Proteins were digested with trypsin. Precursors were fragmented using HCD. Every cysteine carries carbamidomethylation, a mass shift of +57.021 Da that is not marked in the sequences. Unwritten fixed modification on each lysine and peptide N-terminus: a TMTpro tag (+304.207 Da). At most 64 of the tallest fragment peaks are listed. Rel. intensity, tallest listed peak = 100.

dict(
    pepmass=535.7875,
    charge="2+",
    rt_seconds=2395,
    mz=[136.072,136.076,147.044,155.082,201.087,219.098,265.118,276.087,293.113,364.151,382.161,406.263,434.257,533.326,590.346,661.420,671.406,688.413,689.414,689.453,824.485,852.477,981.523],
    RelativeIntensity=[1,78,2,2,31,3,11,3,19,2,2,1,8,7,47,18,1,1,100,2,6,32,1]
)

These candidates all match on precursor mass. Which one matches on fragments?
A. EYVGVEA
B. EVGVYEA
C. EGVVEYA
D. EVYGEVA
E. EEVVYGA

B, peptide EVGVYEA. b and y ion matches: 4 for A, 8 for B, 5 for C, 3 for D and 2 for E.

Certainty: very strong
Matched peaks: immonium Y (136.076); y_2-H2O (201.087); y_2 (219.098); int. YE-CO (265.118); int. YE (293.113); y_3-H2O (364.151); y_3 (382.161); a_1 (406.263); b_1 (434.257); b_2 (533.326); b_3 (590.346); a_4 (661.420); b_4-H2O (671.406); b_4 (689.414); a_5 (824.485); b_5 (852.477); b_6 (981.523)